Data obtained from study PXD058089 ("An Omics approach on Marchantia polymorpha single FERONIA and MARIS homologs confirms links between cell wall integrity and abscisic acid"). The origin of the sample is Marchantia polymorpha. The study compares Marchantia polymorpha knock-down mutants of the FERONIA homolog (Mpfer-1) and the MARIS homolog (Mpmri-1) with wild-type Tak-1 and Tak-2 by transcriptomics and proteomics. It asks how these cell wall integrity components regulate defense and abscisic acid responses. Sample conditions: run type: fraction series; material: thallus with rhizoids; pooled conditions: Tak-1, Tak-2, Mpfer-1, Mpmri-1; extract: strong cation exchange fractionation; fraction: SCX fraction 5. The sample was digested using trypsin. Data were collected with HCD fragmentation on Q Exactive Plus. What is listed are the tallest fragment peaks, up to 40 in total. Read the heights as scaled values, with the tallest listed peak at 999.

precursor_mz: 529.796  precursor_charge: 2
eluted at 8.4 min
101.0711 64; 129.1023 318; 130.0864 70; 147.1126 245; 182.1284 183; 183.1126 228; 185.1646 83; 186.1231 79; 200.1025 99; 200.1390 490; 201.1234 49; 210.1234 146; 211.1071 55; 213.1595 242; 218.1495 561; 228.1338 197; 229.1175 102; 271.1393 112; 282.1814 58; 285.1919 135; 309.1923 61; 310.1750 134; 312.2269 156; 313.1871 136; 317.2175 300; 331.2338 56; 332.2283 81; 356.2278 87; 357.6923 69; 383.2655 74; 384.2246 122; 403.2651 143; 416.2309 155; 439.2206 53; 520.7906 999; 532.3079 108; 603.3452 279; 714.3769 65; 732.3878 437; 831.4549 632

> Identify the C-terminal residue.
K (lysine).

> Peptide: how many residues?
Residue count: 10.

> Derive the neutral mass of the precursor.
Result 1057.577 Da; calc: (m/z − 1.00728) × 2.

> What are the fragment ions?
147.1126 → y(1)
332.2283 → y(3)
403.2651 → y(4)
532.3079 → y(5)
603.3452 → y(6)
732.3878 → y(7)
831.4549 → y(8)
416.2309 → y(8)^2
228.1338 → b(2)
129.1023 → y(1)-H2O
130.0864 → y(1)-NH3
714.3769 → y(7)-H2O
357.6923 → y(7)-H2O^2
210.1234 → b(2)-H2O
211.1071 → b(2)-NH3
309.1923 → b(3)-H2O
310.1750 → b(3)-NH3
439.2206 → b(4)-NH3
101.0711 → a(1)
200.1390 → a(2)
520.7906 → parent-H2O^2
186.1231 → int GK
201.1234 → int VE-CO
229.1175 → int VE

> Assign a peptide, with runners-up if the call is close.
QVVEAEAGKK (prob. 99%)

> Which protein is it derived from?
Uncharacterized protein (Mp_1g07850, A0AAF6AMQ8), residues 126 to 135.